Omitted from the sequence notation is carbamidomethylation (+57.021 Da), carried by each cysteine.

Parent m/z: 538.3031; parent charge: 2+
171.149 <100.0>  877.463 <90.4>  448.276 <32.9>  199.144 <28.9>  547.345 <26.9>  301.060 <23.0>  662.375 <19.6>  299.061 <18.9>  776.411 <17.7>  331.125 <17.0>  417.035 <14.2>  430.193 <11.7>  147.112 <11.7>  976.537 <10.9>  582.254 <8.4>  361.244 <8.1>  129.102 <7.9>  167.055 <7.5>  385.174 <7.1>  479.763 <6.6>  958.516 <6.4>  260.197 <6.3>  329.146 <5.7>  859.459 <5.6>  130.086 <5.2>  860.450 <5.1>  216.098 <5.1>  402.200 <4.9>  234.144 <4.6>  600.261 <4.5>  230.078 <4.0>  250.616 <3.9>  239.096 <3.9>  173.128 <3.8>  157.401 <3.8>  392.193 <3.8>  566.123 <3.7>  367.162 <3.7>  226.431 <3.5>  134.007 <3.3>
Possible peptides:
#1 VVTNDVSTLK (confidence 0.99)
Chemical formula: C46H82N12O17
Error: -0.4 ppm
Cleavages seen: 9 of 9
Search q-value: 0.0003
Neutral mass: 1074.592 Da
Order not fixed by the main ion series: none
Fragment ions:
147.11  y1+
260.20  y2+
361.24  y3+
448.28  y4+
547.35  y5+
662.38  y6+
776.41  y7+
877.46  y8+
976.54  y9+
199.14  b2+
129.10  y1-H2O+
130.09  y1-NH3+
859.46  y8-H2O+
958.52  y9-H2O+
479.76  y9-H2O++
171.15  a2+
216.10  internal TN
230.08  internal ND
329.15  internal NDV
331.13  internal TND
430.19  internal VTND

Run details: Proteins were proteolysed with trypsin. Setup: Q Exactive HF, HCD.